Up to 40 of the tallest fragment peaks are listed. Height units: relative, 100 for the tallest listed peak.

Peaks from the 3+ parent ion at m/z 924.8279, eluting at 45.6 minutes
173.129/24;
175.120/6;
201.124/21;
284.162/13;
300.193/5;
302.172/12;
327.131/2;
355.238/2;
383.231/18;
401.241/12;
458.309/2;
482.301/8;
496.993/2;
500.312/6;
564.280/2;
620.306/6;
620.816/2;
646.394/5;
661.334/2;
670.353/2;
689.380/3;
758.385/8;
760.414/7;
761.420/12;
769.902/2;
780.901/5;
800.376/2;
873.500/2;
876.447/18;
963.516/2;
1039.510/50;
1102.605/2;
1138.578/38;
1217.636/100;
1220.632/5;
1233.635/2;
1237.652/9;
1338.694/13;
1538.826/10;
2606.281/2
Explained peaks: 1217.636 (b9-NH3), 1039.510 (y9), 1138.578 (y10), 173.129 (internal-TV-CO), 201.124 (internal-TV), 876.447 (y8), 1338.694 (y12), 284.162 (internal-TVT-H2O), 761.420 (y7), 302.172 (internal-TVT), 401.241 (internal-TVTV), 1538.826 (y14), 1237.652 (y11), 175.120 (y1), 646.394 (y6), 300.193 (internal-VTV), 1220.632 (y11-NH3), 661.334 (y12-NH3^2), 458.309 (y4), 769.902 (y14^2)
Suggested sequence: (+42.01)-DLVQFFKWKTVTVVYDDSTGLIR - fairly high
PTMs: acetylation on the N-terminus
Error: +3.0 ppm
Intensity explained: 81%
Species: Homo sapiens
Residues the ladder does not order: D1-K9, T10-V11, S18-T19, G20-I22

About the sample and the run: Biological source: Homo sapiens. Fragmentation type: HCD.